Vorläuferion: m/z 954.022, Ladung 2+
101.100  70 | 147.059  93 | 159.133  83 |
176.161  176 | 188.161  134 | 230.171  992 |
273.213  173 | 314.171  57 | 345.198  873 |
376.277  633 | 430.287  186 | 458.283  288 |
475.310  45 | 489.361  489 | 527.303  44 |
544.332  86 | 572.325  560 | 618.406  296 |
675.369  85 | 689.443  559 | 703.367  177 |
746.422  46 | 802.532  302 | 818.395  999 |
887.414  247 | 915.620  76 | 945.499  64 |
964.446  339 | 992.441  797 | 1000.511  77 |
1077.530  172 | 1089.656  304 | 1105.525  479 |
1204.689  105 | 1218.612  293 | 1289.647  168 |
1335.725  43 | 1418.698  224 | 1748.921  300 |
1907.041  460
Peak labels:
376.277 → y1
489.361 → y2
618.406 → y3
689.443 → y4
802.532 → y5
1089.656 → y7
1204.689 → y8
1335.725 → y9
345.198 → b1
458.283 → b2
572.325 → b3
703.367 → b4
818.395 → b5
992.441 → b6
1105.525 → b7
1218.612 → b8
1289.647 → b9
1418.698 → b10
430.287 → a2
544.332 → a3
675.369 → a4
964.446 → a6
1077.530 → a7
1907.041 → precursor
314.171 → int. IAE
230.171 → cleaved tag
Candidate: (tmt)-DLNMDC(pam)IIAEIK(tmt)
Match confidence: 99%
Mods: a TMT 6/10/11-plex tag on the N-terminus, propionamide on C6 and a TMT 6/10/11-plex tag on K12 | Formula: C77[13C]8H145N17[15N]2O25S2 | Share of listed intensity explained: 86% | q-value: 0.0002

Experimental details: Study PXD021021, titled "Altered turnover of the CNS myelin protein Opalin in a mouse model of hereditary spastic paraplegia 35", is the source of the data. The sample originates from Mus musculus. The sample: material: brain myelin; mixed conditions: wild type and FA2H knockout at 6, 13 and 17 months. Protease: trypsin. Spectra from LTQ Orbitrap Velos. Charge deconvolution was applied to those fragments whose charge was readable.